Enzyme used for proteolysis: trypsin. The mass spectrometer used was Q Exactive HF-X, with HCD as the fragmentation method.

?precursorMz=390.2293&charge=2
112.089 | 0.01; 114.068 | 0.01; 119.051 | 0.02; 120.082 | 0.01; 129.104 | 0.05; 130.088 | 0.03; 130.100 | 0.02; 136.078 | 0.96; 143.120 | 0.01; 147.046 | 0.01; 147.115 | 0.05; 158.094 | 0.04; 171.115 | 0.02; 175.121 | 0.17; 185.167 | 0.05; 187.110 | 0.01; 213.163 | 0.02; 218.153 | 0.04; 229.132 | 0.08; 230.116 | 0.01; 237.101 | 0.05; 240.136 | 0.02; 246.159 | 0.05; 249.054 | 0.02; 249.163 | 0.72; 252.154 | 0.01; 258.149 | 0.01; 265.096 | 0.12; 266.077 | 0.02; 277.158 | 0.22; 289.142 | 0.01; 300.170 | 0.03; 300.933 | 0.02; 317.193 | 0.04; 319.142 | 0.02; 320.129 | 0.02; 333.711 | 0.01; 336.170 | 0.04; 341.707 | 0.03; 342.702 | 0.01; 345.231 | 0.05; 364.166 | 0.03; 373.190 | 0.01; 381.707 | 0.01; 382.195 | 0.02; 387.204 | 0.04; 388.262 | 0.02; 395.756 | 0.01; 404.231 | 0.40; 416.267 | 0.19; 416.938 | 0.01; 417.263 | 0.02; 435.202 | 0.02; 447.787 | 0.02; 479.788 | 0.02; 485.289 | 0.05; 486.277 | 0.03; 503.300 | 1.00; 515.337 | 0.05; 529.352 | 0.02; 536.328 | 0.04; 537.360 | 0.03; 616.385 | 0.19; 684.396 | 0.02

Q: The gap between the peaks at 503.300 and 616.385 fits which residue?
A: The spacing of 113.085 matches leucine or isoleucine (L/I), whose residue mass is 113.084.

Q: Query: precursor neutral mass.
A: First m/z − 1.00728, then × 2: 778.444 Da.

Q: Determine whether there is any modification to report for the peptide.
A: No, none.

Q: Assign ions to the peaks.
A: y_1 (175.121); y_2 (246.159); y_4 (404.231); y_5 (503.300); y_5 2+ (252.154); y_6 (616.385); b_2 (277.158); y_1-NH3 (158.094); y_2-NH3 (229.132); y_3-NH3 (300.170); y_4-NH3 (387.204); y_5-H2O (485.289); y_5-NH3 (486.277); a_2 (249.163); int LV-CO (185.167); int VS (187.110); int LV (213.163); int SAA (230.116); int VSA-H2O (240.136); int VSA (258.149); imm(R-NH3) (112.089); imm(Y) (136.078)

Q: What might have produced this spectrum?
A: YLVSAAR
How sure: high, 99%

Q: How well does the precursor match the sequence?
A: The error is +13.2 ppm, given a calculated m/z of 390.2241.

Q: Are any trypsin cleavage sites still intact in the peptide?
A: None.